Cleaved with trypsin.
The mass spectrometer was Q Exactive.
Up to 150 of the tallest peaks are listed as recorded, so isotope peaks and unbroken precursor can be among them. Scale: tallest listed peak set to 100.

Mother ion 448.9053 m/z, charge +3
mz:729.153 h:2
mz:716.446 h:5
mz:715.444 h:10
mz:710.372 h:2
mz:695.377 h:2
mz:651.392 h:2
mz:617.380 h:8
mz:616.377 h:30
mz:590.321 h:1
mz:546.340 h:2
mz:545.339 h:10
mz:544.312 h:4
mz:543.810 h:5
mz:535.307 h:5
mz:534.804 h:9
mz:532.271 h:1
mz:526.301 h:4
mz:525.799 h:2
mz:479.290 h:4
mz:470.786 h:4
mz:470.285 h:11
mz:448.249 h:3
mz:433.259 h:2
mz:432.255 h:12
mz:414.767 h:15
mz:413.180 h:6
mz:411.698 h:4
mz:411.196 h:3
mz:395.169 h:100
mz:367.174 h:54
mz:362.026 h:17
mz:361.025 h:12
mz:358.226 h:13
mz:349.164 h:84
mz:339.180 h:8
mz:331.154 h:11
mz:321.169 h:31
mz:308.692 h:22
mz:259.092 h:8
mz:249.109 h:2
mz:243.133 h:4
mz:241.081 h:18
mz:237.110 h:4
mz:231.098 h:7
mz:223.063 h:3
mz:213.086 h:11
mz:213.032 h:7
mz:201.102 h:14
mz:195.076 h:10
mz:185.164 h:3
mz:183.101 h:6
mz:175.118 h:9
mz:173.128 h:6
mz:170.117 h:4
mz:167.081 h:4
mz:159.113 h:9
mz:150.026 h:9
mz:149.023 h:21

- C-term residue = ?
  R, arginine.

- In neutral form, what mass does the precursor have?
  That works out to 1343.694 Da: (m/z − 1.00728) × 3.

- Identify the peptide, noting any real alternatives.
    EEEELVALKER, 99%

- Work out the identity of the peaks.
  y1 (175.118), a2 (231.098), b2-H2O (241.081), b2 (259.092), y5^2+ (308.692), y6^2+ (358.226), y7^2+ (414.767), y3 (432.255), y3 13C (433.259), y8-H2O^2+ (470.285), y8-H2O^2+ 13C (470.786), y8^2+ (479.290), y9-H2O^2+ (534.804), y9-H2O^2+ 13C (535.307), y9^2+ (543.810), y9^2+ 13C (544.312), y4 (545.339), y4 13C (546.340), y5 (616.377), y5 13C (617.380), y6 (715.444), y6 13C (716.446)

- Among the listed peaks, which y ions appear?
  y1, y3, y4, y5, y6, y7, y8 and y9.

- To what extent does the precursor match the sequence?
  Computed m/z 448.9050, giving +0.6 ppm error.

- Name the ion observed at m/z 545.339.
  The annotation at m/z 545.339 is y4, which stands for the last 4 residues (LKER), charge 1+.